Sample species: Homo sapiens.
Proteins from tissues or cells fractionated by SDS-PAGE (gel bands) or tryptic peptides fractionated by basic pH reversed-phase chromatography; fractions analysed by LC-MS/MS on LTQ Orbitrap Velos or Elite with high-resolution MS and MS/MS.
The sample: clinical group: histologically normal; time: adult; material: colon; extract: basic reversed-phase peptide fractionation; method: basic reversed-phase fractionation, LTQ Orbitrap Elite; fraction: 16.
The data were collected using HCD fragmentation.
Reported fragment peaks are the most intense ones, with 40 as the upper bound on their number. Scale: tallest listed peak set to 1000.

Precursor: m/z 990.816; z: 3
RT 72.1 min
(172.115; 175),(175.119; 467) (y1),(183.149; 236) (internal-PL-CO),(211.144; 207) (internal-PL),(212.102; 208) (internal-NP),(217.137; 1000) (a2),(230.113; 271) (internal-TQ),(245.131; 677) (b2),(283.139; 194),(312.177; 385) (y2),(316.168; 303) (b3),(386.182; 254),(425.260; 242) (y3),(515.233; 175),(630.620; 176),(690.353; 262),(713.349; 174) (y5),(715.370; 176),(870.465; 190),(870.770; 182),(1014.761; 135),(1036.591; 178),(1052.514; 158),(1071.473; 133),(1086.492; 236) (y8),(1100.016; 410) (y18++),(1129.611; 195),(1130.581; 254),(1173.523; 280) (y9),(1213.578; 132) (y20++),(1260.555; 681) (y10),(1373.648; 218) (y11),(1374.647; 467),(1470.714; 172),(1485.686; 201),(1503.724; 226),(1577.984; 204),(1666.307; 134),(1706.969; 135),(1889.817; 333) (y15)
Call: MLATQLNPLVEEEQ(deam)LSSNC(cam)VC(cam)QIHR (prob. 70%); or MLATQLNPLVEEEQLSSNC(cam)VC(cam)QIHR selected as M+1 (prob. 20%)
From protein: Replication protein A 70 kDa DNA-binding subunit (RPA1, P27694)
Species: Homo sapiens
Measured neutral mass: 2969.426 Da